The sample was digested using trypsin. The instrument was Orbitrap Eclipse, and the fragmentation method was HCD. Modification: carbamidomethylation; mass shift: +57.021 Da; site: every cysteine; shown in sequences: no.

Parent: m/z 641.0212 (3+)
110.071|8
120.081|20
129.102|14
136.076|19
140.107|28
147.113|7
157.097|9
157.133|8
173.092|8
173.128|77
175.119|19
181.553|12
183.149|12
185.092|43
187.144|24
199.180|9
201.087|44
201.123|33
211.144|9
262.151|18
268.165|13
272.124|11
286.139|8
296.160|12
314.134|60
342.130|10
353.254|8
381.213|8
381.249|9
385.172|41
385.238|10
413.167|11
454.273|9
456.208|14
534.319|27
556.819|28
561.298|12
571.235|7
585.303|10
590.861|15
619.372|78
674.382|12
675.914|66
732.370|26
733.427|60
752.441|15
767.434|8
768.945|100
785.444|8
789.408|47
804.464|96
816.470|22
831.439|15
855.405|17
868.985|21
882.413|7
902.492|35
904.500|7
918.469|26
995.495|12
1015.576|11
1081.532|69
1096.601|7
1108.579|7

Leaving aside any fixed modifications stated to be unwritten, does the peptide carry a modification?
Reportable modification: yes; acetylation on the N-terminus.

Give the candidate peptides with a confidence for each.
[Acetyl]-AAEAADLGLGAAVPVELRR
Probability: 0.99
Also possible: none

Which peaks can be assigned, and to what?
175.119 = y1, 385.238 = y6(2+), 534.319 = y10(2+), 590.861 = y11(2+), 619.372 = y12(2+), 675.914 = y13(2+), 733.427 = y14(2+), 768.945 = y15(2+), 804.464 = y16(2+), 868.985 = y17(2+), 904.500 = y18(2+), 185.092 = b2, 314.134 = b3, 385.172 = b4, 456.208 = b5, 571.235 = b6, 752.441 = y6-NH3, 157.097 = a2, 286.139 = a3, 173.092 = int AE-CO, 201.087 = int AE, 272.124 = int AEA
Likely co-fragmented peptide: LGPLLDILADSR, 2+, precursor 641.87. Ions: 262.151 = y2, 268.165 = b3, 381.249 = b4, 561.298 = y5, 674.382 = y6, 789.408 = y7, 902.492 = y8, 1015.576 = y9